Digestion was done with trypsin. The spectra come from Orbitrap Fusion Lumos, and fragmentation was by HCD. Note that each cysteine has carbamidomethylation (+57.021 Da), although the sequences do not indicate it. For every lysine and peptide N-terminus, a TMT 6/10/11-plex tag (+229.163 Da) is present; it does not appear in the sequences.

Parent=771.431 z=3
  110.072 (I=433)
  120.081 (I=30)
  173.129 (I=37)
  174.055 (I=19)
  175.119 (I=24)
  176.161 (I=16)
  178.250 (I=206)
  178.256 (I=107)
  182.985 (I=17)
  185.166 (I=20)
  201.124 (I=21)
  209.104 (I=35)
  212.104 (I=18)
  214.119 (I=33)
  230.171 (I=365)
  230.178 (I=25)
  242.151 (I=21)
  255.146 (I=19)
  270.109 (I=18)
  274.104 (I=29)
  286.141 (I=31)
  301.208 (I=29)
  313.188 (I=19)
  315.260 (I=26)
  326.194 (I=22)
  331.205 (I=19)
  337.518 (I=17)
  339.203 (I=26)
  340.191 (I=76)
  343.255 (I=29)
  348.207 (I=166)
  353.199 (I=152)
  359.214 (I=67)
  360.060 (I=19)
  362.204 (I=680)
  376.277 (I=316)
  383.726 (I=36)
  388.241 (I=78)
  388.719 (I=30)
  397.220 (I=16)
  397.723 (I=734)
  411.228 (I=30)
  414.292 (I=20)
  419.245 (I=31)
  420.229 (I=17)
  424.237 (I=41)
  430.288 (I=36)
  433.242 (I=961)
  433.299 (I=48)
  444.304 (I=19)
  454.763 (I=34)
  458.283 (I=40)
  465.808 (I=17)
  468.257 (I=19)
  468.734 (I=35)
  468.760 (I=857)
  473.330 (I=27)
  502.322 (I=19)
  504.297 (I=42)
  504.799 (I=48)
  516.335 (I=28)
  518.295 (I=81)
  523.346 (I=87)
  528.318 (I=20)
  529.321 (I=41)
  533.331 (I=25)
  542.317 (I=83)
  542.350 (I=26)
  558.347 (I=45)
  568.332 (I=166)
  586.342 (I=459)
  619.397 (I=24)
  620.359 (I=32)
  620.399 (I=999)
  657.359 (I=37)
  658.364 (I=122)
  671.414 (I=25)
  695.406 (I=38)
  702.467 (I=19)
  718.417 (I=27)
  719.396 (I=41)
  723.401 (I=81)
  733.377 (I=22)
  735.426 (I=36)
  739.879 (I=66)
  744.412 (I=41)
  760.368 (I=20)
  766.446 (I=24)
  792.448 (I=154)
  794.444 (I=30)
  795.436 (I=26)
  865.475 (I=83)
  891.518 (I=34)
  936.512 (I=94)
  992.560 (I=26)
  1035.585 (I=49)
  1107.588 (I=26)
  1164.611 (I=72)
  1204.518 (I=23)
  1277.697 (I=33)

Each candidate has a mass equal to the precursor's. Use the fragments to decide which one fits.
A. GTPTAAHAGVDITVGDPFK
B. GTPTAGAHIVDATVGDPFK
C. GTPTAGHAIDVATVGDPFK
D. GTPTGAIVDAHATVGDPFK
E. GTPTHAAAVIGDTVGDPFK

Answer: E (GTPTHAAAVIGDTVGDPFK). The b and y ions that match come to 13 for A, 12 for B, 12 for C, 9 for D and 23 for E.

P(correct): 99%
Peak labels: imm(H) 110.072; imm(F) 120.081; internal TV-CO 173.129; internal TV 201.124; internal HA 209.104; internal AAA 214.119; intact tag 230.171; internal AAV 242.151; internal GDP 270.109; internal GDT 274.104; internal IGD 286.141; internal AAAV 313.188; b5-H2O²⁺ 353.199; y4-H2O²⁺ 359.214; b5²⁺ 362.204; y1 376.277; b2 388.241; b6-H2O²⁺ 388.719; b6²⁺ 397.723; b7-H2O²⁺ 424.237; b7²⁺ 433.242; b8²⁺ 468.760; b9²⁺ 518.295; y2 523.346; a4 558.347; b4-H2O 568.332; b4 586.342; y3 620.399; a5 695.406; b5 723.401; y4 735.426; a6 766.446; y5 792.448; b6 794.444; y14²⁺ 795.436; b7 865.475; y6 891.518; b8 936.512; y7 992.560; b9 1035.585; y8 1107.588; y9 1164.611; y10 1277.697